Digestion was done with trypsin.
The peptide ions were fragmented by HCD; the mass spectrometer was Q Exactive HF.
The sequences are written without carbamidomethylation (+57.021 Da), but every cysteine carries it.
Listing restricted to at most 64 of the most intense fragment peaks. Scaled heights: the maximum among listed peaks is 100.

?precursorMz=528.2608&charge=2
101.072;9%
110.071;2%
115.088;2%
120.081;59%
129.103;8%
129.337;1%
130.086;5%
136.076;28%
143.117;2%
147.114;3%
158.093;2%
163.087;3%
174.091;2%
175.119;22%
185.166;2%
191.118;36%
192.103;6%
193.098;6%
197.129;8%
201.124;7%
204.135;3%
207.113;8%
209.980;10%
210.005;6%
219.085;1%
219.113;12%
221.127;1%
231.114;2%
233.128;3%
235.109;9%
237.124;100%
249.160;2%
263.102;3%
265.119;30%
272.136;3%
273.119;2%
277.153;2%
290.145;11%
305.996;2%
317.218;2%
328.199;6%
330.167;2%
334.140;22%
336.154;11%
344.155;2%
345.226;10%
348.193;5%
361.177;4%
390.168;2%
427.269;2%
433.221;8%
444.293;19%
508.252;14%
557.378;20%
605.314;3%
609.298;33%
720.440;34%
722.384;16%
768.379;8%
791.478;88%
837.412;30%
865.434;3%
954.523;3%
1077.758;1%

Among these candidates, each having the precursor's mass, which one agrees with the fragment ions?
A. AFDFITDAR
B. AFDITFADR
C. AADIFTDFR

B, AFDITFADR.

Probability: 99%
Peak assignments:
| m/z | ion |
|---|---|
| 120.081 | Imm-F |
| 158.093 | y1-NH3 |
| 175.119 | y1 |
| 191.118 | a2 |
| 219.113 | b2 |
| 272.136 | y2-H2O |
| 273.119 | y2-NH3 |
| 290.145 | y2 |
| 330.167 | internal DIT |
| 334.140 | b3 |
| 344.155 | y3-NH3 |
| 508.252 | y4 |
| 609.298 | y5 |
| 722.384 | y6 |
| 837.412 | y7 |